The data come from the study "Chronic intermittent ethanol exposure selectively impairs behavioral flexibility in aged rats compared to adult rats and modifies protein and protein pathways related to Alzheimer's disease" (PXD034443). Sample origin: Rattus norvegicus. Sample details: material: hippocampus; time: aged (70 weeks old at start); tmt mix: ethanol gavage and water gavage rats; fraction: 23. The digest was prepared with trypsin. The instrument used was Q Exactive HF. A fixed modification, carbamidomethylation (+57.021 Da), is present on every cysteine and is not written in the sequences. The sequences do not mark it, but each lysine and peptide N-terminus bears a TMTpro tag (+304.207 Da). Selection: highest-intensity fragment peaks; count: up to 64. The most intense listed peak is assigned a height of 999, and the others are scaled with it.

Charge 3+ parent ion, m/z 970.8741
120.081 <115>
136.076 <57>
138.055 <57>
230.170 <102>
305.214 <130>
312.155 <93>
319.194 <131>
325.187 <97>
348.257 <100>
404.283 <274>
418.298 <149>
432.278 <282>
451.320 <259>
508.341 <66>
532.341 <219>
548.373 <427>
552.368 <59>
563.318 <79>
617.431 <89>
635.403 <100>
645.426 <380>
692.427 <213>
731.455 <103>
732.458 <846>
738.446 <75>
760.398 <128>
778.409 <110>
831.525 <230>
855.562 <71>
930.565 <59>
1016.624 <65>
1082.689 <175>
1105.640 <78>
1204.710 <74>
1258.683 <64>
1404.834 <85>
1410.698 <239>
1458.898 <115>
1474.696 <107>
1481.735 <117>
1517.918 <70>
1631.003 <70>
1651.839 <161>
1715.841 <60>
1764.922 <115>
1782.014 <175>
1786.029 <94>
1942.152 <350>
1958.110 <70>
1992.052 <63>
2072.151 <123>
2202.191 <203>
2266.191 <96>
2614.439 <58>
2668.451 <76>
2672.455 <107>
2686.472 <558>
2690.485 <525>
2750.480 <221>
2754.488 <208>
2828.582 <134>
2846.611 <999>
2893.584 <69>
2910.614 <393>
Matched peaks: 451.320 [y1 +K] | 508.341 [y2 +G] | 692.427 [y4 +PS] | 1474.696 [y10] | 1715.841 [y13 +GLA] | 2266.191 [y18] | 418.298 [b1 +L] | 532.341 [b2 +N] | 645.426 [b3 +L] | 855.562 [b5 +PI] | 1082.689 [b7 +NI] | 1958.110 [b15] | 2072.151 [b16 +N] | 1410.698 [y10-CH4SO] | 1481.735 [y11-CH4SO] | 1651.839 [y13-CH4SO] | 1764.922 [y14-CH4SO] | 1992.052 [y16-CH4SO] | 2202.191 [y18-CH4SO] | 617.431 [a3] | 2910.614 [precursor] | 325.187 [internal NLP] | 305.214 [cleaved tag]
Candidate: LNLPINIIGLAPLCENM(+15.99)PSGK + a sodium ion in place of a proton (+21.982 Da) (site open) 90%
Species: Rattus norvegicus
Precursor neutral mass: 2909.600 Da